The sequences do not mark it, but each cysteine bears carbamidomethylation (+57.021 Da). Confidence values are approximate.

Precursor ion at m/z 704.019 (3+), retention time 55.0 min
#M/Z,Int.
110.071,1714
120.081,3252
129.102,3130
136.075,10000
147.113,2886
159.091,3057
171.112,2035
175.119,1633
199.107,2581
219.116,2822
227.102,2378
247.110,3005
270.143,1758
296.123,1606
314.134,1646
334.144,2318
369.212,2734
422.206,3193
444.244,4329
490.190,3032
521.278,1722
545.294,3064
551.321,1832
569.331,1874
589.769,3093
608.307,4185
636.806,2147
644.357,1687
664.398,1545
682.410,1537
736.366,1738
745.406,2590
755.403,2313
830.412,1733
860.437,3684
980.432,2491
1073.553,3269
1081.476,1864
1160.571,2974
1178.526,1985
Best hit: LPTAVSLYSPTDEQSVM(ox)QK [99%]
Modified residues: oxidation on M17
Elemental formula: C91H148N22O33S
Monoisotopic mass: 2109.0300 Da
Matched intensity: 60%
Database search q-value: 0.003
Order not shown by the fragments: L1-S6, Y8-S9, D12-E13, M17-Q18
Ions assigned: 129.102 y1-H2O, 136.075 imm(Y), 147.113 y1, 171.112 internal-AV, 199.107 internal-PT, 219.116 internal-VM(ox)-CO, 247.110 internal-VM(ox), 270.143 internal-PTA, 296.123 internal-PTD-H2O, 314.134 internal-PTD, 334.144 internal-SVM(ox), 369.212 internal-PTAV, 422.206 y3, 521.278 y4, 551.321 b6-H2O, 569.331 b6, 589.769 y10++, 608.307 y5, 664.398 b7-H2O, 682.410 b7, 736.366 y6, 980.432 y8, 1081.476 y9, 1178.526 y10

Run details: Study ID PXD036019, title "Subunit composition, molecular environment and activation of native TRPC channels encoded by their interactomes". Organisms in this study: Mus musculus and Rattus norvegicus. Experimental condition: material: brain plasma membrane-enriched fraction; genotype: TRPC1 knockout; treatment: affinity purification with anti-TRPC1 antibodies (1A+1B); extract: solubilised in ComplexioLyte CL-91. Digestion of the proteins employed trypsin.